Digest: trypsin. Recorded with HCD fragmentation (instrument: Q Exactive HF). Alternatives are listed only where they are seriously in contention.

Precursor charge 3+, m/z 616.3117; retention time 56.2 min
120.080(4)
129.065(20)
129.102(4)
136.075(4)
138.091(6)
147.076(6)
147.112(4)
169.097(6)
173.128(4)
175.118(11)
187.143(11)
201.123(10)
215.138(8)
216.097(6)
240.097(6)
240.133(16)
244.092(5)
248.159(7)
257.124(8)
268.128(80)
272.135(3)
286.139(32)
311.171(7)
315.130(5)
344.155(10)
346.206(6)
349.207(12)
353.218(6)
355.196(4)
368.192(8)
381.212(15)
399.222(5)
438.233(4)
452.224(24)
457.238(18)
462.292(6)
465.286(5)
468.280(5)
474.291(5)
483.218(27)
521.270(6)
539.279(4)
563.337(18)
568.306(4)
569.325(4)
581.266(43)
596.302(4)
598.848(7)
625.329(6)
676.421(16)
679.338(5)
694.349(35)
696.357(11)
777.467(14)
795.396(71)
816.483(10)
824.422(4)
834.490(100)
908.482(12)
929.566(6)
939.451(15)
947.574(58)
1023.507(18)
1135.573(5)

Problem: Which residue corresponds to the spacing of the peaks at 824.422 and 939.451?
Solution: The spacing of 115.029 matches aspartate (D), whose residue mass is 115.027.

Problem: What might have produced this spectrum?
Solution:
- ISQQPAAQDITIEYNR 0.99

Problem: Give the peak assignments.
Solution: y(1) at 175.118, y(3) at 452.224, y(4) at 581.266, y(5) at 694.349, y(6) at 795.396, y(7) at 908.482, y(8) at 1023.507, b(2) at 201.123, b(4) at 457.238, b(6) at 625.329, b(8) at 824.422, b(9) at 939.451, y(2)-NH3 at 272.135, b(3)-H2O at 311.171, b(7)-NH3 at 679.338, b(11)-H2O at 1135.573, a(2) at 173.128, internal PAA at 240.133, internal AQD at 315.130, internal SQQ at 344.155, internal QPAA at 368.192, internal PAAQD at 483.218, internal PAAQDI at 596.302, imm Y at 136.075

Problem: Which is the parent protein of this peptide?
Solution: Uncharacterized protein (NVIE_029440, A0A060HW07), residues 25 to 40.

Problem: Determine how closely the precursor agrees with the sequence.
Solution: That is an error of -4.8 ppm, since the calculated m/z is 616.3146.